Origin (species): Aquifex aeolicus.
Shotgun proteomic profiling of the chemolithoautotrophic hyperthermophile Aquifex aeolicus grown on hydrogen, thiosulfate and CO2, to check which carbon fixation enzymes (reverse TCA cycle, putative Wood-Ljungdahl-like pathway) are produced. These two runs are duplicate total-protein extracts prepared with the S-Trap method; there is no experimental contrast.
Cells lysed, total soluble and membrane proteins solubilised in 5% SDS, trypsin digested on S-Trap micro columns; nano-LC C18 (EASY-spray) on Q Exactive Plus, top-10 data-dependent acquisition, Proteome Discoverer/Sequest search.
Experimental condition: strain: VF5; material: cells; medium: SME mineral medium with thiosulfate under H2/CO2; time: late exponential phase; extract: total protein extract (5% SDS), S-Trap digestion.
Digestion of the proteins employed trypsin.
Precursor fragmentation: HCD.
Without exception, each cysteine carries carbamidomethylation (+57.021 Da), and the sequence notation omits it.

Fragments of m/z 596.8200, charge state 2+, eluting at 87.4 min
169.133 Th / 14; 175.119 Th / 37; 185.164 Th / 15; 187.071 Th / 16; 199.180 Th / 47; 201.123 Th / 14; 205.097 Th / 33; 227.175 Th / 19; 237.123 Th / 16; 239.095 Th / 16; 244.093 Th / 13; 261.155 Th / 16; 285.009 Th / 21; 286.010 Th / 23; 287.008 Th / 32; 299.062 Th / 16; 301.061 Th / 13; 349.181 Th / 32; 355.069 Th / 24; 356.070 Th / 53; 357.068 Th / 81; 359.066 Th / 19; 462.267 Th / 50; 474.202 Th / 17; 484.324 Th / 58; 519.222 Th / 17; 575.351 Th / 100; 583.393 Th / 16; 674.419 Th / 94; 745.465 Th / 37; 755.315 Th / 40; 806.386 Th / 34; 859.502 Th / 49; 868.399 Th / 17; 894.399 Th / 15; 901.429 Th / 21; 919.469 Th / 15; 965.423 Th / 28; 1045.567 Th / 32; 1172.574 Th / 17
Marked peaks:
175.119 → y1 +R
349.181 → y3 +SS
462.267 → y4 +L
575.351 → y5 +I
674.419 → y6 +V
745.465 → y7 +A
859.502 → y8 +N
1045.567 → y10 +GE
205.097 → b2 +FG
519.222 → b5 +ENA
Matches: {"FGENAVILSSR": "99%"}
Mods: none
Theoretical neutral mass: 1191.6248 Da
Precursor mass error: +0.6 ppm
Cleavages seen: 9 of 10
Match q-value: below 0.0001
Protein match: Flagellar biosynthesis protein FlhF (flhF, O67266)
Position in protein: 22-32
Neutral mass: 1191.625 Da